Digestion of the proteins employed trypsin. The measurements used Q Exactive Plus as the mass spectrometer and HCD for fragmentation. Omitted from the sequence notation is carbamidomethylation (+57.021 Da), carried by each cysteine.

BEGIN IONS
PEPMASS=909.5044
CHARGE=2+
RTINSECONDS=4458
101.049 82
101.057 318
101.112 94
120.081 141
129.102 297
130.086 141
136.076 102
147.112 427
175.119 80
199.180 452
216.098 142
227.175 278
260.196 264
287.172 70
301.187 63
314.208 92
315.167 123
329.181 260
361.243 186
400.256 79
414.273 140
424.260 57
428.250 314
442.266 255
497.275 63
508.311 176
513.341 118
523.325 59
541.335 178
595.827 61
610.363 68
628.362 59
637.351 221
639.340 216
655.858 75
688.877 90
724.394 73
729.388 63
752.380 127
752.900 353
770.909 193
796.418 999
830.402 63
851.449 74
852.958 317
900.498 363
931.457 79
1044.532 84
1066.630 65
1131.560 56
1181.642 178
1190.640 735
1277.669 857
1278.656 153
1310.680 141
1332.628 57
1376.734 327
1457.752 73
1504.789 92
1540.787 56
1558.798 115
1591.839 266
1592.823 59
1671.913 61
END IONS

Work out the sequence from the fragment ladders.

The uncharged mass of the precursor at m/z 909.5044 (2+) is 1816.994 Da.

The y series is read from the C-terminus and starts from water plus a proton (19.018):
y1 147.112: +128.094 = K
y2 260.196: +113.084 = L/I
y3 361.243: +101.047 = T
y4 508.311: +147.068 = F
y5 637.351: +129.040 = E
y6 752.380: +115.029 = D
y7 851.449: +99.069 = V
y 1190.640: +339.191 = a gap, left open
y 1277.669: +87.029 = S
y 1376.734: +99.065 = V
y 1504.789: +128.055 = a gap that fits Q, or A + G (order open)
y 1591.839: +87.050 = S
From: last y ion; to: whole peptide (MH+); difference: 226.16 = perhaps L/I + L/I

b ions: N-terminus first, starting mass one proton (1.007):
b2 227.175: +226.168 = perhaps L/I + L/I
b3 314.208: +87.033 = S
b 442.266: +128.058 = a gap that fits Q, or A + G (order open)
b 541.335: +99.069 = V
b 628.362: +87.027 = S
b 1066.630: +438.268 = a gap, left open
b 1181.642: +115.012 = D
b 1310.680: +129.038 = E
b 1457.752: +147.072 = F
b 1558.798: +101.046 = T
Step from the final b ion to the whole peptide (MH+ - H2O): 241.19 = a gap that fits K + L/I (order open)

The steps fix <226.168>S<128.058>VS<339.191>VDEFTLK, where a mass stands for residues that they leave open. Read L as L or I.

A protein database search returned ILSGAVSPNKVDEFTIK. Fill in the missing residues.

- IL: calculated 226.168, observed 226.168
- GA: calculated 128.059, observed 128.058
- PNK: calculated 339.191, observed 339.191
Calculated mass 1816.993 Da; observed 1816.994 Da.

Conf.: firm
Matched peaks:
- Imm-F, 120.081
- y1-H2O, 129.102
- y1-NH3, 130.086
- y1, 147.112
- a2, 199.180
- internal-SGA, 216.098
- b2, 227.175
- y2, 260.196
- b3, 314.208
- internal-SGAV, 315.167
- internal-LSGA, 329.181
- y3, 361.243
- a5, 414.273
- b5-H2O, 424.260
- b5, 442.266
- y4, 508.311
- a6, 513.341
- b6-H2O, 523.325
- b6, 541.335
- y10++, 595.827
- b7-H2O, 610.363
- b7, 628.362
- y5, 637.351
- y11++, 639.340
- b13++, 655.858
- y12++, 688.877
- y13++, 724.394
- b14++, 729.388
- y6, 752.380
- y14++, 752.900
- b15-H2O++, 770.909
- y15++, 796.418
- y7, 851.449
- y16++, 852.958
- p-H2O++, 900.498
- b11, 1066.630
- b12, 1181.642
- y10, 1190.640
- y11, 1277.669
- b13, 1310.680
- y12, 1376.734
- b14, 1457.752
- y14, 1504.789
- b15-H2O, 1540.787
- b15, 1558.798
- y15, 1591.839
- b16, 1671.913